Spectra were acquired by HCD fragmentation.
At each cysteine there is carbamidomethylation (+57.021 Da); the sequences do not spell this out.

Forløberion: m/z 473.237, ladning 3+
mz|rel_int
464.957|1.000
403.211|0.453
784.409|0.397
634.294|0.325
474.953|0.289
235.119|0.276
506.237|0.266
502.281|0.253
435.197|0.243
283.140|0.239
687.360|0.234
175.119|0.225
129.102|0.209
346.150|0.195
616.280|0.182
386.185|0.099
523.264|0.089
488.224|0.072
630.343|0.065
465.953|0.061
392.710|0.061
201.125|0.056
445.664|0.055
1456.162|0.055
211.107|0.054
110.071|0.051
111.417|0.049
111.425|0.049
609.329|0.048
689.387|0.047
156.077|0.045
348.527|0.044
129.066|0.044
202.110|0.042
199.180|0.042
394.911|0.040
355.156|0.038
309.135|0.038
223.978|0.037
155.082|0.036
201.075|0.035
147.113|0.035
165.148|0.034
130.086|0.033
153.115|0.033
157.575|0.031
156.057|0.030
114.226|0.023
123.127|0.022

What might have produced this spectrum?
HPEAAQPGQVPMR
Posterior probability: 0.99
Runners-up: nothing close

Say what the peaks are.
Imm-H 110.071; internal PG 155.082; y1 175.119; y3^2+ 202.110; b2 235.119; internal QPG 283.140; b6-NH3^2+ 309.135; b3-H2O 346.150; y3-NH3 386.185; y7^2+ 392.710; y3 403.211; b4 435.197; b5-H2O 488.224; y4 502.281; b5 506.237; b6-H2O 616.280; y5 630.343; b6 634.294; y6 687.360; y7 784.409

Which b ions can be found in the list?
b2, b4, b5 and b6.